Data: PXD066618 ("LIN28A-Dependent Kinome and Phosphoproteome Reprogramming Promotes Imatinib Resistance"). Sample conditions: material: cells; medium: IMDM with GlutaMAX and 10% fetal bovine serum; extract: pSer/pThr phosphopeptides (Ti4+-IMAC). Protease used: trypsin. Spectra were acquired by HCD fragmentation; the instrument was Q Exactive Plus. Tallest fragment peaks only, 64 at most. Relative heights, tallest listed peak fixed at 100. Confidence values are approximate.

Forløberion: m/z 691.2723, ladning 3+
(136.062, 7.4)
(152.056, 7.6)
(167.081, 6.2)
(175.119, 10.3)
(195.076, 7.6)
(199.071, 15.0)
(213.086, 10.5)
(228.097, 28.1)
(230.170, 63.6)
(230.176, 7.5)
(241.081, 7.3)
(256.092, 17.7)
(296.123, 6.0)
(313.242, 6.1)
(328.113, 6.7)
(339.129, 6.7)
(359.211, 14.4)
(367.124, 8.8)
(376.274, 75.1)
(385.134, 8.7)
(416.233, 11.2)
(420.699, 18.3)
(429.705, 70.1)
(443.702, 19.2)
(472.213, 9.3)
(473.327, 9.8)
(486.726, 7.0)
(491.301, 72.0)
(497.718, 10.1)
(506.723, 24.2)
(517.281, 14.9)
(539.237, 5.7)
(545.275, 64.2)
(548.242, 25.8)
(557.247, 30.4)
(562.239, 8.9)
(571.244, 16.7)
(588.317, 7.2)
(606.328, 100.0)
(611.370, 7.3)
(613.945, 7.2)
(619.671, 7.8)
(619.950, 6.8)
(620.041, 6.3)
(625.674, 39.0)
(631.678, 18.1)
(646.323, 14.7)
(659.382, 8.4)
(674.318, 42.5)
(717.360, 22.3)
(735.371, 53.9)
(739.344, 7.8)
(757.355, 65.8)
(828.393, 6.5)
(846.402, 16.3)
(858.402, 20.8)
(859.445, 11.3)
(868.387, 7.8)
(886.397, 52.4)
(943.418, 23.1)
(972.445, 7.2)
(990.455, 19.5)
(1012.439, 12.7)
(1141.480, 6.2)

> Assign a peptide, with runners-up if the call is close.
[TMT6plex]-EGEET[Phospho]EGS[Phospho]EEDDK[TMT6plex] [99%]

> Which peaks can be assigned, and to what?
y3 606.328 | y1 376.274 | y2 491.301 | b5-H3PO4 757.355 | b3 545.275 | tag ion 230.170 | y4 735.371 | b6-H3PO4 886.397 | b4 674.318 | b7-H3PO4 943.418 | y4-H2O 717.360 | y7-H3PO4 990.455 | y5-H2O 846.402 | a3 517.281 | a4 646.323 | b1 359.211 | b2 416.233 | y3-H2O 588.317

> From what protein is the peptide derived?
Nuclear autoantigenic sperm protein (NASP, P49321), residues 473 to 485.

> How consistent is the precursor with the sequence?
The error is -0.5 ppm, given a calculated m/z of 691.2727.

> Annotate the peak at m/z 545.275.
Assignment for m/z 545.275: b3, i.e. the first 3 residues (EGE), charge 1+.

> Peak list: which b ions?
b1, b2, b3 and b4.